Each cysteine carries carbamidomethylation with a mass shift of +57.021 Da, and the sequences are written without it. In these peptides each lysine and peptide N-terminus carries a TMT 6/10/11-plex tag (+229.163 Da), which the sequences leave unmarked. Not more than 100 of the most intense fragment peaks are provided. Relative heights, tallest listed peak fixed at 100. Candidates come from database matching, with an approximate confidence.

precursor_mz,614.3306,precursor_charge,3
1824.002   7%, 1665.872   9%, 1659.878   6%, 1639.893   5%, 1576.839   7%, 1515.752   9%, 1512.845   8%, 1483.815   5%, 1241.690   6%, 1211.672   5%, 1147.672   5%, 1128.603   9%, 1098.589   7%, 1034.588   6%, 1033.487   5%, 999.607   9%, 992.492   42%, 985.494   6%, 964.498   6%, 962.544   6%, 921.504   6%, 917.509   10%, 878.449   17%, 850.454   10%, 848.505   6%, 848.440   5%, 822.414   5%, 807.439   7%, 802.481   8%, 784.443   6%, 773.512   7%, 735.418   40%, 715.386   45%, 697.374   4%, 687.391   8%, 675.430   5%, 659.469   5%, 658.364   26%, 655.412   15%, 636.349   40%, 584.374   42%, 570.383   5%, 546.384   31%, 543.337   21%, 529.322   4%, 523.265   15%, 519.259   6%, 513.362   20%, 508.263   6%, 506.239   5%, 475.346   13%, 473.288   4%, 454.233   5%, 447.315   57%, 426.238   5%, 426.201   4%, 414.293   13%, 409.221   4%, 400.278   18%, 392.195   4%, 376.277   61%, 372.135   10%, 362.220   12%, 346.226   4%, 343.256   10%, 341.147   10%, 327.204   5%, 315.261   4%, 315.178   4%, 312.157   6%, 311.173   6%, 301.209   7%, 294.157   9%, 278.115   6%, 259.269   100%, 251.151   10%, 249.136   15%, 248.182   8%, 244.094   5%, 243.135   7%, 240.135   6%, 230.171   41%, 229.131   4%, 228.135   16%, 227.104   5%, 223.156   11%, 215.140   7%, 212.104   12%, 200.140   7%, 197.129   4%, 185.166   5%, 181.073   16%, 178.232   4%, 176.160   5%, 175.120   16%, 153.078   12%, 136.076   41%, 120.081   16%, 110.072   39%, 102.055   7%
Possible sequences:
- LAEN(+0.98)GYNIVINYAR as its M+1 isotope (90%)
Calculated monoisotopic mass: 1838.9730 Da | Order not shown by the fragments: Y12-A13
Explained peaks:
715.386  b5
992.492  b7
136.076  immonium Y
230.171  cleaved tag
735.418  y6
636.349  y5
658.364  b4
543.337  b3
878.449  b6
175.120  y1
523.265  y4
414.293  b2
343.256  b1
850.454  a6
1665.872  b13
687.391  a5
1576.839  b12-H2O
102.055  immonium E
848.505  y7
962.544  y8
964.498  a7
506.239  y4-NH3
327.204  int. NIV
229.131  y2-NH3
697.374  b5-H2O
315.261  a1
392.195  y3-NH3
409.221  y3

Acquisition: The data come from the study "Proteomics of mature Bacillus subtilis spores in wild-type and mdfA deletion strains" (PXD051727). The sample was prepared from Bacillus subtilis PY79. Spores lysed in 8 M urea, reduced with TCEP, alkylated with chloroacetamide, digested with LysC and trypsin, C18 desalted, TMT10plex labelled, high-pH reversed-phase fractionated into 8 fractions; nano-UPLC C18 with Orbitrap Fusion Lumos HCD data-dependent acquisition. The sample: strain: PY79; material: mature spores; extract: high pH reversed-phase peptide fraction; fraction: 3. Cleaved with trypsin.